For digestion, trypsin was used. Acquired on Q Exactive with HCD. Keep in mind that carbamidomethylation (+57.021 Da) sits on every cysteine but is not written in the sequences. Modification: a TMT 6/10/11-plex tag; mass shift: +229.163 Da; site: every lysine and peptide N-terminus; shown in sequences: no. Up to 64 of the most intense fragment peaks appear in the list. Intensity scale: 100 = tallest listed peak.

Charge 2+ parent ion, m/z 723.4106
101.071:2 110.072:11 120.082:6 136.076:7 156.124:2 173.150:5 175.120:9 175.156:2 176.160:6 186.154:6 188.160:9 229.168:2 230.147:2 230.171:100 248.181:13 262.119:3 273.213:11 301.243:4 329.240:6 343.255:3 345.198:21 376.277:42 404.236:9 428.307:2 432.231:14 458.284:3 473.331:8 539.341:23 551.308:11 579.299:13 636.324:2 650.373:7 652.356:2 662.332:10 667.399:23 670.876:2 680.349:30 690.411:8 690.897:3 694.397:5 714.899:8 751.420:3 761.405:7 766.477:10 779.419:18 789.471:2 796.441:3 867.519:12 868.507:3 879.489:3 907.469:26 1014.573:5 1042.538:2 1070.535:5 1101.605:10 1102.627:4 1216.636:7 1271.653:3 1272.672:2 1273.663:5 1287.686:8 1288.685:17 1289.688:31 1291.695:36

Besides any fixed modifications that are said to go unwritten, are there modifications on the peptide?
No, none.

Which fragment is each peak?
101.071 [immonium Q] | 120.082 [immonium F] | 136.076 [immonium Y] | 230.171 [intact tag] | 345.198 [b1] | 376.277 [y1] | 404.236 [a2] | 432.231 [b2] | 539.341 [y2] | 551.308 [y7(2+)] | 579.299 [b3] | 650.373 [y3-NH3] | 652.356 [a4] | 662.332 [b4-H2O] | 667.399 [y3] | 680.349 [b4] | 714.899 [precursor-NH3(2+)] | 751.420 [a5] | 761.405 [b5-H2O] | 766.477 [y4] | 779.419 [b5] | 867.519 [y5] | 907.469 [b6] | 1014.573 [y6] | 1042.538 [a7] | 1070.535 [b7] | 1101.605 [y7]

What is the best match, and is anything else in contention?
DSFTVQYK
Certainty: almost certain

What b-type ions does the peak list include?
b1, b2, b3, b4, b5, b6 and b7.